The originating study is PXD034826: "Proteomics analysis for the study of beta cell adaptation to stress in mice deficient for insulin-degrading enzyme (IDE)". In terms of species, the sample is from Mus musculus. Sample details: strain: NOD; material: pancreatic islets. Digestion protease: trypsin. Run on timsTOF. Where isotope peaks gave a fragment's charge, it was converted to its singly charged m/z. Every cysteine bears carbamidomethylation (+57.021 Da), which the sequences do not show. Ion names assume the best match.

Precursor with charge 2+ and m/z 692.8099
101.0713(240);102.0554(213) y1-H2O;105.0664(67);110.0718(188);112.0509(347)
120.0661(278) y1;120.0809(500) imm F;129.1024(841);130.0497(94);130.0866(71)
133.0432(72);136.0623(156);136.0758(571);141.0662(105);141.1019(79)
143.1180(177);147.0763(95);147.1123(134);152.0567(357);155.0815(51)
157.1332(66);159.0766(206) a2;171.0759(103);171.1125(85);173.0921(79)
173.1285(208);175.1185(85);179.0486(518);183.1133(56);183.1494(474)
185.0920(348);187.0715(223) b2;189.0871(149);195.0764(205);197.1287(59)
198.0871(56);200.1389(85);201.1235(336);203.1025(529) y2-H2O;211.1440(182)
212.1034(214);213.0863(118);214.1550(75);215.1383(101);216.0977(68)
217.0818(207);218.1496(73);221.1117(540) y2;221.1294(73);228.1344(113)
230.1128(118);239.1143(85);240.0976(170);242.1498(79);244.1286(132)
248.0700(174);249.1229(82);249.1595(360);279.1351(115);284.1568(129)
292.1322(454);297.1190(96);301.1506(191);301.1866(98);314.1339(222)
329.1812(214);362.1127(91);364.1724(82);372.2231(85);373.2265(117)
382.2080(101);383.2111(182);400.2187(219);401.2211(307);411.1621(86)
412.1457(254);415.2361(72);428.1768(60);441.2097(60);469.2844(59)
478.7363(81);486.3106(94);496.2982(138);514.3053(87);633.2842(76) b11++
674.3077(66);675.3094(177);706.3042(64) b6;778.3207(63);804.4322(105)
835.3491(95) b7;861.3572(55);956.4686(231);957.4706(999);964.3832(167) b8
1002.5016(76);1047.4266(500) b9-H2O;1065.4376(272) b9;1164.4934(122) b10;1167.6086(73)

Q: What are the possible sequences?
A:
#1 GEFKDEEETVTT, probability 99%

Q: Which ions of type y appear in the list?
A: y1 and y2.

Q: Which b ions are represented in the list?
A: b2, b6, b7, b8, b9, b10 and b11.